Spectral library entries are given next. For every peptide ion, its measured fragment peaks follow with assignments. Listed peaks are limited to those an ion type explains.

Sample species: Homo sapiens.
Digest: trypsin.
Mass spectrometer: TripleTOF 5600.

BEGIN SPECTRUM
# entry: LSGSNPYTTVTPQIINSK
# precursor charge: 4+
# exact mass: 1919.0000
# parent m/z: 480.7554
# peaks
[84.04, 20] (Q-NH3 immonium); [86.10, 66] (L/I immonium); [173.13, 36] (a2); [201.12, 54] (b2);
[234.14, 32] (y2); [258.14, 19] (b3); [331.16, 19] (y3-NH3); [348.19, 62] (y3);
[400.24, 21] (y7²⁺); [459.22, 44] (b5); [461.28, 100] (y4); [539.25, 30] (b6-NH3);
[556.26, 30] (b6); [574.35, 38] (y5); [702.43, 19] (y6); [799.47, 42] (y7);
[903.43, 46] (b9-H2O)
END SPECTRUM
Estimated confidence: 99%

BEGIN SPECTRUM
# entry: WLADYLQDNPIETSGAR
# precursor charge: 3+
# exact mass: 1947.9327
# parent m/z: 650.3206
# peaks
[187.10, 13] (y4-NH3²⁺); [300.17, 27] (b2); [303.17, 21] (y3); [350.14, 14] (ADY internal);
[371.21, 13] (b3); [390.22, 27] (y4); [415.72, 32] (y8²⁺); [486.24, 13] (b4);
[491.25, 62] (y5); [603.27, 21] (y6-NH3); [620.30, 100] (y6); [716.36, 14] (y7-NH3);
[733.37, 23] (y7); [812.44, 14] (y8-H2O); [830.45, 65] (y8); [944.46, 29] (y9);
[987.48, 22] (b8-H2O); [1005.48, 19] (b8); [1119.53, 37] (b9)
END SPECTRUM
Estimated confidence: 99%

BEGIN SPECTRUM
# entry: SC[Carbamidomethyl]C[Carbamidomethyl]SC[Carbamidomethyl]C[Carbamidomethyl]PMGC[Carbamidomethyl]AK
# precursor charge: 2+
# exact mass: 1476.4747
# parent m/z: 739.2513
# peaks
[129.10, 30] (y1-H2O); [218.15, 20] (y2); [248.07, 72] (b2); [378.18, 32] (y3);
[435.20, 100] (y4); [983.37, 59] (y8); [1070.38, 62] (y9)
END SPECTRUM
Estimated confidence: 90%

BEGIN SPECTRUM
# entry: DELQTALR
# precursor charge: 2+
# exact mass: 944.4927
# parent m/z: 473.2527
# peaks
[86.09, 32] (L/I immonium); [175.12, 18] (y1); [217.08, 46] (a2); [245.08, 100] (b2);
[271.17, 10] (y2-NH3); [288.21, 22] (y2); [342.22, 9] (y3-NH3); [351.22, 13] (y6²⁺);
[358.17, 12] (b3); [359.24, 21] (y3); [460.28, 39] (y4); [464.25, 14] (precursor-H2O²⁺);
[571.32, 22] (y5-NH3); [588.34, 90] (y5); [683.42, 10] (y6-H2O); [701.43, 58] (y6)
END SPECTRUM
Estimated confidence: 99%